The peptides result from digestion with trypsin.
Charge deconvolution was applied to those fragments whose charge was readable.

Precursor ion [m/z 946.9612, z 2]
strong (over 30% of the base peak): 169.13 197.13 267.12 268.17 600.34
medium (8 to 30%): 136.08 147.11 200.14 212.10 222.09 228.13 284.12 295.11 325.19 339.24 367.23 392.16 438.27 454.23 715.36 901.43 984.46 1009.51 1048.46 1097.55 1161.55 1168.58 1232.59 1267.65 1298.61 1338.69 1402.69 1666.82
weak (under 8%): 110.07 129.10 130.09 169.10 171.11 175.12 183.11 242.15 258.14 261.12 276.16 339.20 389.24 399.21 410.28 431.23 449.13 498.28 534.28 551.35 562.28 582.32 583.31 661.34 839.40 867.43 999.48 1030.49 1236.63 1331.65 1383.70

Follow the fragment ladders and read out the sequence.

Precursor m/z 946.9612 at 2+ works out to 1891.908 Da neutral mass.

The y ladder begins at 19.018 (water plus a proton) and is read from the C-terminus:
y1 147.11: +128.09 = K
y2 276.16: +129.05 = E
y3 389.24: +113.08 = L/I
y5 600.34: +211.10 = a gap that could be N + P
y6 715.36: +115.02 = D
y? 901.43: +186.07 = a gap that could be W, or A + D, or E + G
y? 1048.46: +147.03 = M(+15.99)
y? 1161.55: +113.09 = L/I
y? 1232.59: +71.04 = A
y? 1331.65: +99.06 = V
y? 1402.69: +71.04 = A
Step from the last y ion to MH+: 490.23 = a stretch that the mass alone does not identify

b ions in order from the N-terminus, measured from a proton (1.007):
b2 295.11: +294.10 = a gap that could be F + M(+15.99), or M + Y
b3 392.16: +97.05 = P
b? 661.34: +269.18 = a gap that could be L/I + R

b 392.16 plus y 1402.69 differs from the neutral mass plus two protons by 99.07 = V

The steps fix (294.10 Da)PVAVALM[Oxidation](186.07 Da)D(211.10 Da)LEK, where a mass stands for residues that they leave open. Mass does not tell L from I, so L stands for either.

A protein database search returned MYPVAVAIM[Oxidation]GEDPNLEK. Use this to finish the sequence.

The gap of 294.10 is MY, calculated 294.104.
The gap of 186.07 is GE, calculated 186.064.
The gap of 211.10 is PN, calculated 211.096.
Total: 1891.906 Da calculated, 1891.908 Da from the precursor.

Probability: 0.99
Marked peaks: y_1 = 147.11; y_2 = 276.16; y_3 = 389.24; y_5 = 600.34; y_6 = 715.36; y_8 = 901.43; y_9 = 1048.46; y_10 = 1161.55; y_11 = 1232.59; y_12 = 1331.65; y_13 = 1402.69; b_2 = 295.11; b_3 = 392.16; b_6 = 661.34; y_1-H2O = 129.10; y_1-NH3 = 130.09; y_2-H2O = 258.14; y_5-H2O = 582.32; y_5-NH3 = 583.31; y_9-CH4SO = 984.46; y_10-CH4SO = 1097.55; y_11-CH4SO = 1168.58; y_12-CH4SO = 1267.65; y_13-CH4SO = 1338.69; a_2 = 267.12; AVA internal = 242.15; PVA internal = 268.17; PNL internal = 325.19; PVAV internal = 367.23; VAIM[Oxidation] internal = 431.23; PVAVA internal = 438.27; M[Oxidation]GED internal = 449.13; PNLE internal = 454.23; PVAVAI internal = 551.35; Y immonium = 136.08